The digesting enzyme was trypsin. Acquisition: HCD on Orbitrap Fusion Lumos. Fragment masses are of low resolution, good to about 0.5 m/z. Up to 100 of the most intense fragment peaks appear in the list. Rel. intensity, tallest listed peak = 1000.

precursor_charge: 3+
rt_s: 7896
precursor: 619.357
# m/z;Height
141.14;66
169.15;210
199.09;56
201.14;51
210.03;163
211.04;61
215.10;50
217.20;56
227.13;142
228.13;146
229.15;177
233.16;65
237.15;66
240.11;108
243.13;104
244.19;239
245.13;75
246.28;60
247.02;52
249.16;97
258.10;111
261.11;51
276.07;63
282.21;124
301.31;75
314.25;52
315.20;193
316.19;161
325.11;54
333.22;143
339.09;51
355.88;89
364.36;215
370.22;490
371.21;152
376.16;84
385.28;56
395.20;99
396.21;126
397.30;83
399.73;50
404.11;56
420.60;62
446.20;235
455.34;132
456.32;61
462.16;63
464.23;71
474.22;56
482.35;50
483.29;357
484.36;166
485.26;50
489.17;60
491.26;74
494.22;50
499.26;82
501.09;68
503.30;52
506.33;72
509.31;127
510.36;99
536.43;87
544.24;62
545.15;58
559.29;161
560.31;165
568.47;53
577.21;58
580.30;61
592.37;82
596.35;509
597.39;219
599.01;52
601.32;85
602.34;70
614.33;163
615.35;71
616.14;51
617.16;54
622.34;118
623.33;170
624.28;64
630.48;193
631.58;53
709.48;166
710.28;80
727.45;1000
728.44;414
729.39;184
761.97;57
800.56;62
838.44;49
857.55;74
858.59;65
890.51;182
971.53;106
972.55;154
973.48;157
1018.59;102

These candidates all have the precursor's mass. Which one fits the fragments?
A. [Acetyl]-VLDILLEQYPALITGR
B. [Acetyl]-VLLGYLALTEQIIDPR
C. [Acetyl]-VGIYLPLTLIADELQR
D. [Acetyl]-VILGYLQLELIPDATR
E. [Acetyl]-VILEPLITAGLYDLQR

A. Matched b and y ions by option: 16 for A, 3 for B, 3 for C, 4 for D and 3 for E.

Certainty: 90%
Ion assignments: 727.45 is y7 | 596.35 is b5 | 370.22 is b3 | 728.44 is y7 M+1 | 483.29 is b4 | 446.20 is y4 | 597.39 is b5 M+1 | 364.36 is y7++ | 630.48 is y6 | 315.20 is y3-H2O | 890.51 is y8 | 709.48 is b6 | 614.33 is b10++ | 559.29 is y5 | 371.21 is b3 M+1 | 333.22 is y3 | 227.13 is a2 | 1018.59 is y9 | 710.28 is b6 M+1 | 237.15 is b2-H2O | 631.58 is y6 M+1 | 215.10 is y2-NH3 | 838.44 is b7